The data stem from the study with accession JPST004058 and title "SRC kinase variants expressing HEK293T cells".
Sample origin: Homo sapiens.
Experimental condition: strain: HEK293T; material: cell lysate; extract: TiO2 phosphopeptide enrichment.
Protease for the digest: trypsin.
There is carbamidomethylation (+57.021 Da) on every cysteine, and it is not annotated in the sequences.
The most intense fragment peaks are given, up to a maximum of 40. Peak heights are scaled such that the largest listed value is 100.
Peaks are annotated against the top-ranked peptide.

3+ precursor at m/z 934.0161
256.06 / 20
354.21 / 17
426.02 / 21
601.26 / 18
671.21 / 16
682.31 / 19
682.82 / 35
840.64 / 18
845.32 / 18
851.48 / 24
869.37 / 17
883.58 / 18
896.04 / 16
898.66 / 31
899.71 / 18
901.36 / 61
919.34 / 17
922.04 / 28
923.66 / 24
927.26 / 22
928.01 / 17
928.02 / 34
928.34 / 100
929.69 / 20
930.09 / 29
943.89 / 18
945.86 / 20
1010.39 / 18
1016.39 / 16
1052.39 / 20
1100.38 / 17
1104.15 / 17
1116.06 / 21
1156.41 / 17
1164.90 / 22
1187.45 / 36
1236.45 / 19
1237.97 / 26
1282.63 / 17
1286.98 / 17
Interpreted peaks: {"601.26": "b6+", "901.36": "parent-H3PO4+++", "928.01": "parent-H2O+++", "928.34": "parent-NH3+++", "1052.39": "b21-H3PO4++", "1100.38": "y20++", "1156.41": "y21-NH3++", "1164.90": "y21++"}
Top hit: NNTAAETEDDES[Phospho]DGEDRGGGTS[Phospho]GSLR
Confidence in the match: very weak
Competing matches: NNTAAETEDDES[Phospho]DGEDRGGGTSGS[Phospho]LR [very weak]; NNTAAETEDDESDGEDRGGGTS[Phospho]GS[Phospho]LR [very weak]
Too few site-determining ions to place the modification firmly.
Measured neutral mass: 2799.026 Da